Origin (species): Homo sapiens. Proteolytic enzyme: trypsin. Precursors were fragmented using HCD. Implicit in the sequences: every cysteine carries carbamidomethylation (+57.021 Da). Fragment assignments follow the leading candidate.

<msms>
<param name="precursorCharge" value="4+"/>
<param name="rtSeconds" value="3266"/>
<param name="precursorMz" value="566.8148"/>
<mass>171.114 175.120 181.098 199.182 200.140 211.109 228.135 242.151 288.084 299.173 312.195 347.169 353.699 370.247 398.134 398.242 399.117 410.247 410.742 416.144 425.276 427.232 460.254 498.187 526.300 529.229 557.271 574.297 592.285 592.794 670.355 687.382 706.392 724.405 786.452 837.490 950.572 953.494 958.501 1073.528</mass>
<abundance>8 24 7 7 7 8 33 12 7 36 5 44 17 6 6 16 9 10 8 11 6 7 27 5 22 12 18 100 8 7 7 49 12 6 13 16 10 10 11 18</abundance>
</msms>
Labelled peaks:
* 171.114 = internal AV
* 175.120 = y1
* 200.140 = a2
* 211.109 = b2-NH3
* 228.135 = b2
* 242.151 = internal LQ
* 288.084 = internal DGD
* 299.173 = b3
* 312.195 = internal PTL
* 347.169 = y3
* 370.247 = a4
* 398.242 = b4
* 416.144 = internal QDGD
* 425.276 = internal PTLI
* 427.232 = internal QAVQ
* 460.254 = y4
* 526.300 = b5
* 557.271 = y5-NH3
* 574.297 = y5
* 670.355 = y6-NH3
* 687.382 = y6
* 706.392 = b7-H2O
* 724.405 = b7
* 786.452 = y7
* 837.490 = b8
* 950.572 = b9
* 958.501 = y9
* 1073.528 = y10
Peptide: VQAVQPTLILQDGDVINLGDR (0.99)
Formula: C98H166N28O33; Theoretical neutral mass: 2263.2172 Da; Matched intensity: 83%; Bonds covered: 15 of 20; Order taken from the database: V1-Q2, P6-T7, L10-Q11, G13-D14, G19-D20